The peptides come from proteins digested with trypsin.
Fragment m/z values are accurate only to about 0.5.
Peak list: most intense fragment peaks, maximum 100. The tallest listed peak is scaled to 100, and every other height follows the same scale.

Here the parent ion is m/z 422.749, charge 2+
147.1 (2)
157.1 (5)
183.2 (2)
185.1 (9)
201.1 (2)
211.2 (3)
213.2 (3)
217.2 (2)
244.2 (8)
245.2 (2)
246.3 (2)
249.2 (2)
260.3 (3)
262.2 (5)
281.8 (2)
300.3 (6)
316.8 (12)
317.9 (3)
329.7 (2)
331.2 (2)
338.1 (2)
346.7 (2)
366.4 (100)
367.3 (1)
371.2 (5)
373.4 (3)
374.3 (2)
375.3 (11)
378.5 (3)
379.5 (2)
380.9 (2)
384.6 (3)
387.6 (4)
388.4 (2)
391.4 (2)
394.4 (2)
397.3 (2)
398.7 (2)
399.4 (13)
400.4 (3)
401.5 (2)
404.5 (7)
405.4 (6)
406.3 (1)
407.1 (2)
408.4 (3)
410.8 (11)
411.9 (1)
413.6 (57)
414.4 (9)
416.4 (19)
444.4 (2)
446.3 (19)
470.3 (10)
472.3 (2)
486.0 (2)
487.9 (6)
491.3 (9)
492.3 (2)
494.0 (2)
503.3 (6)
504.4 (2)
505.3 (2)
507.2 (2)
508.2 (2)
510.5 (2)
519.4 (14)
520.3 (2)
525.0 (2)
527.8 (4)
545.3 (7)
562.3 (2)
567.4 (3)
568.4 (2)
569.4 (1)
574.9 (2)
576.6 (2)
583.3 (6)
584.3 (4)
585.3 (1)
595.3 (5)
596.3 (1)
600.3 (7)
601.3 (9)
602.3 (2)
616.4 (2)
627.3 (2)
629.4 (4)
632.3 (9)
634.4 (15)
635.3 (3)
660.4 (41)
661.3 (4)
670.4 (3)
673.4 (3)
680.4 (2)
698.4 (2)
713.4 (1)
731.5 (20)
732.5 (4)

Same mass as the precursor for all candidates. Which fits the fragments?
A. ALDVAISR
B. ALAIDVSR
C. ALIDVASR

Option A: ALDVAISR. Ion matches (b and y): 13 for A, 7 for B and 8 for C.

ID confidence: 0.98
Fragment matches: precursor-H2O++ (413.6); y6 (660.4); y4 (446.3); y3 (375.3); b5 (470.3); b2 (185.1); y5 (545.3); b6 (583.3); b3 (300.3); y2 (262.2); y6 M+1 (661.3); b7 (670.4)